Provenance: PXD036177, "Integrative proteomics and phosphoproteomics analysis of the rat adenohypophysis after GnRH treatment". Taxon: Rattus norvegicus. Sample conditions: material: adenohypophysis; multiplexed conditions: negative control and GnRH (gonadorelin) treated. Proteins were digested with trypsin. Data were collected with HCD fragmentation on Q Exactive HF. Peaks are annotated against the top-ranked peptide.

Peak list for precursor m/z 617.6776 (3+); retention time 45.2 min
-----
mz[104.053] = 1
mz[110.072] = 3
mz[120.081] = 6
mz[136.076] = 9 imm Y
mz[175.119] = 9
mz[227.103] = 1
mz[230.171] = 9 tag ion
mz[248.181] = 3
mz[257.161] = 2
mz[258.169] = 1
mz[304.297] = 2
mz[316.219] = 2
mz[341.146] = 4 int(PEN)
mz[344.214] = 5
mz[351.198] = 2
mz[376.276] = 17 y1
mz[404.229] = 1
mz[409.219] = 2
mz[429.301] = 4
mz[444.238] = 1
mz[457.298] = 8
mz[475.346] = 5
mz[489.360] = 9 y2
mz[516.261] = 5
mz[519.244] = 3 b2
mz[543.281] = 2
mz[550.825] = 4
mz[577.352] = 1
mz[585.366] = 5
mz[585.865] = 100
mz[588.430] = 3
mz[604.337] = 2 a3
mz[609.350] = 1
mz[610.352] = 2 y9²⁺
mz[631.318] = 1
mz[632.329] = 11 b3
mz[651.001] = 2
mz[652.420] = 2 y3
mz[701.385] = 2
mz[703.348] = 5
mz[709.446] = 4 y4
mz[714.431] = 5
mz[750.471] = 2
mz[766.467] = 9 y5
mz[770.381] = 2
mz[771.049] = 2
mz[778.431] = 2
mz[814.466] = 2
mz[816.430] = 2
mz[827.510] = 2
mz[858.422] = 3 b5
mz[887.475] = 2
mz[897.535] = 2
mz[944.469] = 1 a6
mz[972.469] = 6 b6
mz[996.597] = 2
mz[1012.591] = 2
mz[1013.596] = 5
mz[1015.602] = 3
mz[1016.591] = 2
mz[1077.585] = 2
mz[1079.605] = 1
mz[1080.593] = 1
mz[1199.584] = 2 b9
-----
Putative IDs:
1. (+229.16)-EC(+57.02)LPENLGGYIK(+229.16) (confidence 99%)
Mods: a TMT 6/10/11-plex tag on the N-terminus, carbamidomethylation on C2 and a TMT 6/10/11-plex tag on K12
Chemical formula: C77[13C]8H137N17[15N]2O24S
Calculated mass: 1850.0014 Da
Mass error: +5.2 ppm
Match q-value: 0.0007
Species: Rattus norvegicus
Precursor neutral mass: 1850.011 Da
Order not shown by the fragments: E1-C2, P4-E5